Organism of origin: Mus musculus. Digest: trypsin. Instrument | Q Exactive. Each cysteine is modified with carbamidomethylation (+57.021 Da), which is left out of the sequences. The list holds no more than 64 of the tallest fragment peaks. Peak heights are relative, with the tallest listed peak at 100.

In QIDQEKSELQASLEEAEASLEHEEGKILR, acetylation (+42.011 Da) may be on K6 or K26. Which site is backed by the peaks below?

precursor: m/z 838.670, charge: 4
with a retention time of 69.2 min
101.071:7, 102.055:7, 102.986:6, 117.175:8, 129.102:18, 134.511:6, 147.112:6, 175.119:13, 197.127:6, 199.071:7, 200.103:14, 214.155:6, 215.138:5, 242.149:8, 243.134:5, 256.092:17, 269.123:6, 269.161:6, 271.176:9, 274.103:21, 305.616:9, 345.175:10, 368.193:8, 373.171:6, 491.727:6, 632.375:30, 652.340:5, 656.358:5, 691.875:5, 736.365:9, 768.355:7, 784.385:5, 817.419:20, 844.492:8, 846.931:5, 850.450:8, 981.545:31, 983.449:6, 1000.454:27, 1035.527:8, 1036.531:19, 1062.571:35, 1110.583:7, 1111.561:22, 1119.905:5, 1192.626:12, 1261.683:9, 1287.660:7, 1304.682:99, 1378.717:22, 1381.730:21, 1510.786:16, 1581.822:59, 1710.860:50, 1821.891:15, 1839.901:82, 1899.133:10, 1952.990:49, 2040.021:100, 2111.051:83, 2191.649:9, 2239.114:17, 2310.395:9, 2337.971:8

Site = K6; peptide = QIDQEK(ac)SELQASLEEAEASLEHEEGKILR. Ion(s) y_16 at 1839.901, y_18 at 2040.021 and y_19 at 2111.051: match for K6, no match for K26.

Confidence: very strong, 98%
Peak annotations: y_1 175.119, y_7 844.492, y_8 981.545, y_9 1110.583, y_12 1381.730, y_13 1510.786, y_14 1581.822, y_15 1710.860, y_16 1839.901, y_17 1952.990, y_18 2040.021, y_19 2111.051, y_20 2239.114, b_2 242.149, b_6 784.385, b_8 1000.454, y_2-17 271.176, y_15-18^2 846.931, y_16-18 1821.891, y_20-17^2 1111.561, b_8-18^2 491.727, a_1 101.071, a_2 214.155, QA internal 200.103, EL-28 internal 215.138, EL internal 243.134, E immonium 102.055